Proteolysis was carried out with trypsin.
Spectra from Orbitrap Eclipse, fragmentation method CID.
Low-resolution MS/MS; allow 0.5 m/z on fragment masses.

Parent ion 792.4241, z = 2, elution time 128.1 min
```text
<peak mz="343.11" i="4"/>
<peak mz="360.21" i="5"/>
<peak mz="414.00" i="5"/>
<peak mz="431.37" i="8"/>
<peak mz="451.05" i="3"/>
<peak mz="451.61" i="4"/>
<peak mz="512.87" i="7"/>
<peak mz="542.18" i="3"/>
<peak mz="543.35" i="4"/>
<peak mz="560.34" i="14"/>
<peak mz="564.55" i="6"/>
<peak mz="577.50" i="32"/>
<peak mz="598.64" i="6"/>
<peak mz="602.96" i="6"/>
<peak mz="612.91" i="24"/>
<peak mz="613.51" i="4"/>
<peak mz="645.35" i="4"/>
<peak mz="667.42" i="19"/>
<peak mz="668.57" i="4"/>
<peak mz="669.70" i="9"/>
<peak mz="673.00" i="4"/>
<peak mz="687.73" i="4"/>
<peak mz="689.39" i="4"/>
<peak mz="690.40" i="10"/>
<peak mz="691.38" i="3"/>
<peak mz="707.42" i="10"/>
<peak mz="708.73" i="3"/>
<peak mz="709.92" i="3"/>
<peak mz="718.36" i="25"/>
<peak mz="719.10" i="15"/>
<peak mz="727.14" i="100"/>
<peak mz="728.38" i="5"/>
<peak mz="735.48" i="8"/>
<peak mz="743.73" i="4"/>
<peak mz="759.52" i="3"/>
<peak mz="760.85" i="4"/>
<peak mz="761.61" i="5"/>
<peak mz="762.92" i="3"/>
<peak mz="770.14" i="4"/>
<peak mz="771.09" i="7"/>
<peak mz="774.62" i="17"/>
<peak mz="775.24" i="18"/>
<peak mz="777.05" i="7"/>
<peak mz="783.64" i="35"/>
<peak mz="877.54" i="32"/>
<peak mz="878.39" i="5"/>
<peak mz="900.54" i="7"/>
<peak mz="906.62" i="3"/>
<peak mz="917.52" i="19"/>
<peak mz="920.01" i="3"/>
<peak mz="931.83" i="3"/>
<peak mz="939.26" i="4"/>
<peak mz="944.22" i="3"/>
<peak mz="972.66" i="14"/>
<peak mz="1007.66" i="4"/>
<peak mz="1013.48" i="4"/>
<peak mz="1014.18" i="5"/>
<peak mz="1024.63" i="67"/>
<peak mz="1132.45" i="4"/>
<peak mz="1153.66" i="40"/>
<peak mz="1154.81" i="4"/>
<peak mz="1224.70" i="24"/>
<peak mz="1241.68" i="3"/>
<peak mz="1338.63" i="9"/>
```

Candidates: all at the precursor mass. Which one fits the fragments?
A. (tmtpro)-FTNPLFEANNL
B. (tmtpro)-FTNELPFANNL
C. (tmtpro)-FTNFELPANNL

The answer is (tmtpro)-FTNPLFEANNL, option A. Series b and y, matched ions: 12 for A, 8 for B and 9 for C.

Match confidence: 0.99
Assignments: 343.11 y(3)-17, 360.21 y(3), 431.37 y(4), 543.35 y(5)-17, 560.34 y(5), 667.42 b(3), 668.57 b(3) 13C, 689.39 y(6)-18, 690.40 y(6)-17, 691.38 y(6)-17 13C, 707.42 y(6), 783.64 precursor-18(2+), 877.54 b(5), 878.39 b(5) 13C, 900.54 y(8)-17, 917.52 y(8), 1007.66 b(6)-17, 1013.48 y(9)-18, 1024.63 b(6), 1153.66 b(7), 1154.81 b(7) 13C, 1224.70 b(8), 1338.63 b(9)